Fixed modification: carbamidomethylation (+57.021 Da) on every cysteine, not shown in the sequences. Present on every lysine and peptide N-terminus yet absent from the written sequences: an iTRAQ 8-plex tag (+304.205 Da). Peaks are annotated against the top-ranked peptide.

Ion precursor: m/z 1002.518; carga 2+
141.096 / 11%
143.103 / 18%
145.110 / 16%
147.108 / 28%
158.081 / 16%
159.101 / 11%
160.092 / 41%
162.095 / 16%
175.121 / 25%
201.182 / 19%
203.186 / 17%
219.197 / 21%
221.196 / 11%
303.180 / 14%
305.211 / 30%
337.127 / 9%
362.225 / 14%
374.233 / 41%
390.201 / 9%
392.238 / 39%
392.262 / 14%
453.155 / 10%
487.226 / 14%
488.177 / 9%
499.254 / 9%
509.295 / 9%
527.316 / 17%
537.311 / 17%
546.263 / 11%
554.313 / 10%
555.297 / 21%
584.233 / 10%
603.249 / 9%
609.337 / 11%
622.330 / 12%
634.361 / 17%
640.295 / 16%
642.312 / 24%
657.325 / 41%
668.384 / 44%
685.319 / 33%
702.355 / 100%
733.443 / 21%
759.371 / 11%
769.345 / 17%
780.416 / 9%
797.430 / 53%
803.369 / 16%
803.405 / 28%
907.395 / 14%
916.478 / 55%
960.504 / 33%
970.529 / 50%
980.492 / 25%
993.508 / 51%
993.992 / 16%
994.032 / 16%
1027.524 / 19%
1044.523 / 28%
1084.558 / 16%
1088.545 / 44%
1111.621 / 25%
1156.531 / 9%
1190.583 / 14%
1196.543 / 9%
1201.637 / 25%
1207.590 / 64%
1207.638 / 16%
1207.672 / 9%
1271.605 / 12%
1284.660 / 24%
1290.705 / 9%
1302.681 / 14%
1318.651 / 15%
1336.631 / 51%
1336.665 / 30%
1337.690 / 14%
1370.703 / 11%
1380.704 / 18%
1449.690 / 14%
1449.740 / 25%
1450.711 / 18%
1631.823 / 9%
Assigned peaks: 175.12 (y1 +R), 390.20 (y3 +TN), 702.36 (y6 +PTN), 803.41 (y7 +T), 916.48 (y8 +L), 1044.52 (y9 +Q), 1207.59 (y10 +Y), 1336.67 (y11 +E), 1449.74 (y12 +I), 392.24 (b1 +S), 555.30 (b2 +Y), 668.38 (b3 +I), 797.43 (b4 +E), 960.50 (b5 +Y), 1088.55 (b6 +Q), 1201.64 (b7 +L), 1302.68 (b8 +T), 487.23 (y4-NH3), 685.32 (y6-NH3), 1027.52 (y9-NH3), 1190.58 (y10-NH3), 1318.65 (y11-H2O), 1284.66 (b8-H2O), 527.32 (a2), 993.51 (parent-H2O++), 993.99 (parent-NH3++), 305.21 (intact tag)
Candidate: SYIEYQLTPTNTNR (near certain, 99%)
Modified residues: only the fixed ones
Molecular formula: C81[13C]7H138N23[15N]O29
Share of listed intensity explained: 48%
Bond coverage: 10 of 13
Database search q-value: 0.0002
Source protein: Sorting nexin-9 (Snx9, Q91VH2)
Precursor neutral mass: 2003.021 Da
Order not fixed by the main ion series: P9-N11, T12-N13

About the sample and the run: The sample under study is from Mus musculus. The peptides result from digestion with trypsin. The measurements were made on TripleTOF 5600.